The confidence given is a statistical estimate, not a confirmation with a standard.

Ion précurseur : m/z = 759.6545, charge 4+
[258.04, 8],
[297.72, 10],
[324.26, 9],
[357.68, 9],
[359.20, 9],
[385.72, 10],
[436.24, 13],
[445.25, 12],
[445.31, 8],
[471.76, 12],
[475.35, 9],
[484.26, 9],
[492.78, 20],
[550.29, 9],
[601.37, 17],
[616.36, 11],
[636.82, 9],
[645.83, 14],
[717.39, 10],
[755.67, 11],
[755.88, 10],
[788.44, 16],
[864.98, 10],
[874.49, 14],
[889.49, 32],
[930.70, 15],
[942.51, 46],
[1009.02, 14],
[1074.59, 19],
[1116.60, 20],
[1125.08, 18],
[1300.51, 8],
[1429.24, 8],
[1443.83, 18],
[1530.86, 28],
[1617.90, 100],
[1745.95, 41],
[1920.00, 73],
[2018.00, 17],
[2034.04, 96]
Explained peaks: {"942.51": "y8", "471.76": "y8++", "1443.83": "y11 +GSK(+229.16)", "1530.86": "y12 +S", "1617.90": "y13 +S", "1745.95": "y14 +Q", "1920.00": "y15 +C(+71.04)", "2034.04": "y16 +N", "616.36": "b3 +EK(+229.16)E", "717.39": "b4 +T", "359.20": "b4++", "788.44": "b5 +A", "889.49": "b6 +T", "445.25": "b6++", "1116.60": "b8 +LN", "645.83": "b9++ +C(+71.04)", "1009.02": "y16-NH3++", "385.72": "b5-H2O++", "436.24": "b6-H2O++", "492.78": "b7-H2O++", "550.29": "b8-NH3++", "636.82": "b9-H2O++"}
ID: EK(+229.16)ETATLNC(+71.04)QSSGSK(+229.16)PAAQLTWR [90%]; K(+229.16)EETATLNC(+71.04)QSSGSK(+229.16)PAAQLTWR [5%]
Two adjacent residues could be the other way round.
PTMs: a TMT 6/10/11-plex tag on K2, propionamide on C9 and a TMT 6/10/11-plex tag on K15
Calculated mass: 3034.5912 Da
Error: -0.7 ppm
Bond coverage: 11 of 22
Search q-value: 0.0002
Protein: Cell adhesion molecule 3 (Cadm3, Q99N28)
Protein positions: 142-164

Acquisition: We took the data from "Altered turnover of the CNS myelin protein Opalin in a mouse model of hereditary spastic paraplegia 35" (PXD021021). The sample was taken from Mus musculus. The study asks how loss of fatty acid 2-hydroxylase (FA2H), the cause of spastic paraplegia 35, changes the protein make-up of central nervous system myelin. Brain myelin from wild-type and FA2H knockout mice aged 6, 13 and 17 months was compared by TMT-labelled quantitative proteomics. Myelin purified from brain by sucrose gradient; acetone precipitation, DTT reduction, acrylamide alkylation, trypsin digestion, TMTsixplex labelling, OFFGEL fractionation (12 fractions), StageTip desalting; Easy-nLC C18 60 min gradient, Orbitrap Velos HCD top10. Sample details: material: brain myelin; mixed conditions: wild type and FA2H knockout at 6, 13 and 17 months. The proteins underwent trypsin digestion. The mass spectrometer used for acquisition was LTQ Orbitrap Velos. Note that fragments of known charge are reported as if singly charged.